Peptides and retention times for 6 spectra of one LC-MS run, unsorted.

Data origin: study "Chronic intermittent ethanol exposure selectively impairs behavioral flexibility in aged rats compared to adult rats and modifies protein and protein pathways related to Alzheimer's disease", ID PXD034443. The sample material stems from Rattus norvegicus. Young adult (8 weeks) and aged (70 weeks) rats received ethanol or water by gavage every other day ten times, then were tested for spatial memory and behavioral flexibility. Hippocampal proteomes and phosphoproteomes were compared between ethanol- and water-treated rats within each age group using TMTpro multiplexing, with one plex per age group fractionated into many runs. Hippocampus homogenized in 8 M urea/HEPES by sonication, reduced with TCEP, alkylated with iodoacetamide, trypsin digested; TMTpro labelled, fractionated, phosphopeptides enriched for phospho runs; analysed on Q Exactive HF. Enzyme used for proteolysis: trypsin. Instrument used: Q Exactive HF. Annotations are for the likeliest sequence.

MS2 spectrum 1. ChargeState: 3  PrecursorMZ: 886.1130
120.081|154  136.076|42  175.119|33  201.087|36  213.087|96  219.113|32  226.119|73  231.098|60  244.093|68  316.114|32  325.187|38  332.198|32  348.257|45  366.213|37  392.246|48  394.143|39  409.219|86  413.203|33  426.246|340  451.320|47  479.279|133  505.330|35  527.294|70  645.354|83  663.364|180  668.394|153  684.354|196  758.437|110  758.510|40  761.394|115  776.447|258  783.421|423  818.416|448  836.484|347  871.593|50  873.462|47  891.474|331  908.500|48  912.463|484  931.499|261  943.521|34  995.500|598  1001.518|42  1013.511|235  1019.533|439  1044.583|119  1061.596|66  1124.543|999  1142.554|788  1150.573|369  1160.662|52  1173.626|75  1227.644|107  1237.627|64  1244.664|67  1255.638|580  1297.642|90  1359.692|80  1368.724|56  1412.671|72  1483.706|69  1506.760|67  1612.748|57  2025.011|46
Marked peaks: 175.119 [y1], 426.246 [y4], 527.294 [y5], 761.394 [y7], 818.416 [y8], 931.499 [y9], 1044.583 [y10], 1173.626 [y11], 1244.664 [y12], 1359.692 [y13], 1506.760 [y14], 392.246 [b1], 479.279 [b2], 663.364 [b4], 776.447 [b5], 891.474 [b6], 1019.533 [b7], 1150.573 [b8], 1297.642 [b9], 1412.671 [b10], 1483.706 [b11], 1612.748 [b12], 409.219 [y4-NH3], 1227.644 [y12-NH3], 1124.543 [y21-NH3 2+], 645.354 [b4-H2O], 758.437 [b5-H2O], 873.462 [b6-H2O], 1001.518 [b7-H2O], 2025.011 [b16-H2O], 201.087 [AE internal], 244.093 [DQ internal], 316.114 [DAE internal], 394.143 [MFD internal], 413.203 [PSLD internal], 120.081 [immonium F]
Proposed sequence: (tmtpro)-SSPSLDQMFDAEILGFSTPPGR
Certainty: almost certain
RT: 100.2 min

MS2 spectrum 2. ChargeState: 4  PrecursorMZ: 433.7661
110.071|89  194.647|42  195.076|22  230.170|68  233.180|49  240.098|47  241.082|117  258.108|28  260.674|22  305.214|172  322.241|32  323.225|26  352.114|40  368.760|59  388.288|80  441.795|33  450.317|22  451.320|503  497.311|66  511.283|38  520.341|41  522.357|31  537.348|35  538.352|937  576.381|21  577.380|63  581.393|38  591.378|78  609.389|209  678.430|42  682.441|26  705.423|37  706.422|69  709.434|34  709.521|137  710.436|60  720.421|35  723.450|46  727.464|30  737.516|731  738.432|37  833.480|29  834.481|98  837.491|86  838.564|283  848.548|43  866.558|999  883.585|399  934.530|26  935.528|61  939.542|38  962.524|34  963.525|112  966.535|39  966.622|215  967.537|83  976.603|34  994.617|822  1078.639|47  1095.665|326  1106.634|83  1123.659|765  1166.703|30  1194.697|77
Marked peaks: 451.320 [y1], 538.352 [y2], 609.389 [y3], 738.432 [y4], 737.516 [b1], 866.558 [b2], 994.617 [b3], 1123.659 [b4], 1194.697 [b5], 520.341 [y2-H2O], 260.674 [y2-H2O 2+], 591.378 [y3-H2O], 720.421 [y4-H2O], 848.548 [b2-H2O], 976.603 [b3-H2O], 1106.634 [b4-NH3], 709.521 [a1], 838.564 [a2], 966.622 [a3], 1095.665 [a4], 1166.703 [a5], 240.098 [EQ-H2O internal], 258.108 [EQ internal], 305.214 [cleaved tag]
Proposed sequence: (tmtpro)-K(tmtpro)EQEASK(tmtpro)
Certainty: almost certain
RT: 26.9 min

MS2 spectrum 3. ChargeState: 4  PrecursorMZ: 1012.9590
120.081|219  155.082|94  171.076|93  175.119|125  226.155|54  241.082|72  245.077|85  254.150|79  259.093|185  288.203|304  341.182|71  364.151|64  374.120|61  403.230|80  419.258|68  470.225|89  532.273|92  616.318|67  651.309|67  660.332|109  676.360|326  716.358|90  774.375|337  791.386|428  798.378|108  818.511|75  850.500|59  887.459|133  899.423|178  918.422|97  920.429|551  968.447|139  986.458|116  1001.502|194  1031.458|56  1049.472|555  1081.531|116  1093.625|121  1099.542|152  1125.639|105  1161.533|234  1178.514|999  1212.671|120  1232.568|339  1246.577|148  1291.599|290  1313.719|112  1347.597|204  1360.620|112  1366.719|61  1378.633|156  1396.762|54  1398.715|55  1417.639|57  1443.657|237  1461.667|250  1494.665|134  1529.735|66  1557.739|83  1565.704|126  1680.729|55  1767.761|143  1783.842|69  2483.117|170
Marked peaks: 175.119 [y1], 288.203 [y2], 403.230 [y3], 532.273 [y4], 660.332 [y5], 774.375 [y6], 887.459 [y7], 1001.502 [y8], 1161.533 [y9], 1232.568 [y10], 1347.597 [y11], 1494.665 [y12], 1565.704 [y13], 1680.729 [y14], 1767.761 [y15], 2483.117 [y22], 419.258 [b1], 676.360 [b3], 791.386 [b4], 920.429 [b5], 1049.472 [b6], 1178.514 [b7], 1291.599 [b8], 1378.633 [b9], 1031.458 [b6-H2O], 1360.620 [b9-H2O], 1461.667 [b10-H2O], 155.082 [PG internal], 241.082 [EE-H2O internal], 245.077 [ED internal], 254.150 [PGV internal], 259.093 [EE internal], 341.182 [SPGV internal], 364.151 [SEF internal], 374.120 [EDE internal], 470.225 [PGVSE internal], 120.081 [immonium F]
Proposed sequence: (tmtpro)-NQEDEEEISTSPGVSEFVSDAFDAC(cam)NLNQEDLR
Certainty: almost certain
Looks chimeric with: (tmtpro)-DAC(cam)FTSLM(ox)NTLM(ox)TSLPSLVQQQGR (3+), giving 616.318 [y5], 651.309 [b3], 798.378 [b4], 899.423 [b5], 986.458 [b6], 1099.542 [b7], 1125.639 [y10], 1212.671 [y11], 1246.577 [b8], 1313.719 [y12]
RT: 93.4 min

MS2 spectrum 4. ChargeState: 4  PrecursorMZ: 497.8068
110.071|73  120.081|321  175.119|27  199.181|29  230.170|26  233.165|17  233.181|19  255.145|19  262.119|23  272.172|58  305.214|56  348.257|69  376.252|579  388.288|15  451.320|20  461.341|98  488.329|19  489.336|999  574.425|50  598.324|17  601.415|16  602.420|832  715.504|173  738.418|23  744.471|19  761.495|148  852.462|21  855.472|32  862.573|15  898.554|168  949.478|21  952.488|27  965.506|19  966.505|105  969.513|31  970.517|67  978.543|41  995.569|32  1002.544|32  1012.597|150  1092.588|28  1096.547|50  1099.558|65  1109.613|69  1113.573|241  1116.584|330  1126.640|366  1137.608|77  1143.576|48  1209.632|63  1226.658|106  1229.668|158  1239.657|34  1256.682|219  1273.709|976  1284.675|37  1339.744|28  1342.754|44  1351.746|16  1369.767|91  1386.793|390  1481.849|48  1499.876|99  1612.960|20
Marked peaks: 175.119 [y1], 272.172 [y2], 761.495 [y4], 898.554 [y5], 1012.597 [y6], 1126.640 [y7], 1273.709 [y8], 1386.793 [y9], 1499.876 [y10], 1612.960 [y11], 376.252 [b1], 489.336 [b2], 602.420 [b3], 715.504 [b4], 862.573 [b5], 255.145 [y2-NH3], 744.471 [y4-NH3], 995.569 [y6-NH3], 1109.613 [y7-NH3], 1256.682 [y8-NH3], 1369.767 [y9-NH3], 348.257 [a1], 461.341 [a2], 574.425 [a3], 262.119 [FN internal], 110.071 [immonium H], 120.081 [immonium F], 305.214 [cleaved tag]
Proposed sequence: (tmtpro)-AILIFNNHGK(tmtpro)PR
Certainty: almost certain
RT: 50.4 min

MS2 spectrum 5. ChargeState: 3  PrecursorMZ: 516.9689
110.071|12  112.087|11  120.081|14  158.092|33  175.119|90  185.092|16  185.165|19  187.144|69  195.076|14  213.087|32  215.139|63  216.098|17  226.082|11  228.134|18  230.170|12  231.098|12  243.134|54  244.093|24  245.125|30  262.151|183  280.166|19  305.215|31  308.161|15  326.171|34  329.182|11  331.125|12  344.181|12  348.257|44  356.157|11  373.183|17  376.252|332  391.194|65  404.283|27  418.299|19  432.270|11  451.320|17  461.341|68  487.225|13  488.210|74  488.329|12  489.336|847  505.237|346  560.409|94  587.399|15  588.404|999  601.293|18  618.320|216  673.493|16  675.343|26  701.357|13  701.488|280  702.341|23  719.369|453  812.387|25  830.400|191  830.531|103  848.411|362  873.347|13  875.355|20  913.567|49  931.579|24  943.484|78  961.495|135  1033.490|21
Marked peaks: 175.119 [y1], 262.151 [y2], 391.194 [y3], 505.237 [y4], 618.320 [y5], 719.369 [y6], 848.411 [y7], 961.495 [y8], 376.252 [b1], 489.336 [b2], 588.404 [b3], 701.488 [b4], 830.531 [b5], 931.579 [b6], 158.092 [y1-NH3], 245.125 [y2-NH3], 373.183 [y3-H2O], 487.225 [y4-H2O], 488.210 [y4-NH3], 601.293 [y5-NH3], 701.357 [y6-H2O], 702.341 [y6-NH3], 830.400 [y7-H2O], 943.484 [y8-H2O], 913.567 [b6-H2O], 348.257 [a1], 461.341 [a2], 560.409 [a3], 673.493 [a4], 187.144 [TL-CO internal], 213.087 [ET-H2O internal], 215.139 [TL internal], 216.098 [NE-CO internal], 226.082 [NE-H2O internal], 228.134 [LN internal], 231.098 [ET internal], 243.134 [LE internal], 244.093 [NE internal], 326.171 [LET-H2O internal], 329.182 [TLN internal], 331.125 [NES internal], 344.181 [LET internal], 112.087 [immonium R-NH3], 305.215 [cleaved tag]
Proposed sequence: (tmtpro)-ALVLETLNESR
Certainty: almost certain
RT: 73.9 min

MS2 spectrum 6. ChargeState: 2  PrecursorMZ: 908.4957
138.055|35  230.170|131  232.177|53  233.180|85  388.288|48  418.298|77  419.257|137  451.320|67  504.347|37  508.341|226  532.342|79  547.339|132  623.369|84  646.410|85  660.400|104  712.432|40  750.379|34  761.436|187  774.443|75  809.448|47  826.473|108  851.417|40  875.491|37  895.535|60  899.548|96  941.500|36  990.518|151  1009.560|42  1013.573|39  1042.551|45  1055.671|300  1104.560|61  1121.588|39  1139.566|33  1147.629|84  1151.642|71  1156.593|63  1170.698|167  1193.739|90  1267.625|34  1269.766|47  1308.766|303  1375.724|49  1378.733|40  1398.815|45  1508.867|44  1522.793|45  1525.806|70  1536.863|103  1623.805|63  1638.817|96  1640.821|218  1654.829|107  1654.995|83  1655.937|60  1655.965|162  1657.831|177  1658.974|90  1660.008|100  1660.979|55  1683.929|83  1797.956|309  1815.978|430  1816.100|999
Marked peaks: 712.432 [y3], 826.473 [y4], 941.500 [y5], 1042.551 [y6], 1156.593 [y7], 419.257 [b1], 532.342 [b2], 660.400 [b3], 774.443 [b4], 875.491 [b5], 990.518 [b6], 1104.560 [b7], 1536.863 [b8], 1683.929 [b9], 809.448 [y4-NH3], 1139.566 [y7-NH3], 1267.625 [y8-NH3], 504.347 [a2], 1508.867 [a8], 1655.937 [a9], 1815.978 [p]
Proposed sequence: (tmtpro)-NLQNTDNK(tmtpro)FN
Certainty: almost certain
RT: 46.3 min